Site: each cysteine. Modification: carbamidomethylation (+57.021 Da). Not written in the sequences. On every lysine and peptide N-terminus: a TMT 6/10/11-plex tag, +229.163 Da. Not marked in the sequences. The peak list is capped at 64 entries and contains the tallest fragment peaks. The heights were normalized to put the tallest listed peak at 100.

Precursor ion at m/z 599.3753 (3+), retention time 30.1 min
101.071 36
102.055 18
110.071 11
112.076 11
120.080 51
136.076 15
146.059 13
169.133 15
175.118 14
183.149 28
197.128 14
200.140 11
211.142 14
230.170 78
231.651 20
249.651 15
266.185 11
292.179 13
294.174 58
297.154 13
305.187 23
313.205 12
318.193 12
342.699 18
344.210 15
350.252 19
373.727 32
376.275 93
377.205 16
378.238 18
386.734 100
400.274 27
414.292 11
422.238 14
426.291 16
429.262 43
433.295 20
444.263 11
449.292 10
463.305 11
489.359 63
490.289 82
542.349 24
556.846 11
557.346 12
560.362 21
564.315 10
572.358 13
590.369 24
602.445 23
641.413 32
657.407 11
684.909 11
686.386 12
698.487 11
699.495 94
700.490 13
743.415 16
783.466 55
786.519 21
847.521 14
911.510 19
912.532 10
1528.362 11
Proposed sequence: M(ox)IPPVQVSPLIK [confident, 99%]
PTMs: oxidation on M1
Elemental formula: C78[13C]8H148N16[15N]2O20S
Error: -0.4 ppm
Explained intensity: 39%
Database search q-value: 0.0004
Residues whose order the peaks leave open: P3-V5, Q6-V7
Peak labels: 101.071 imm(Q), 230.170 tag ion, 350.252 y(4)²⁺, 376.275 y(1), 377.205 b(1), 422.238 int(PPVQ), 426.291 b(2)-CH4SO, 489.359 y(2), 490.289 b(2), 602.445 y(3), 699.495 y(4), 783.466 b(5), 786.519 y(5), 847.521 b(6)-CH4SO

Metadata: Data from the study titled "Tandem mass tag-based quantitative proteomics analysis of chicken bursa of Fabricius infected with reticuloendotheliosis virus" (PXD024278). The sample analysed here came from Gallus gallus. Sample conditions: strain: specific-pathogen-free chicken; material: bursa of Fabricius; fraction: 5. Protease used: trypsin. Instrument: Q Exactive Plus; fragmentation: HCD.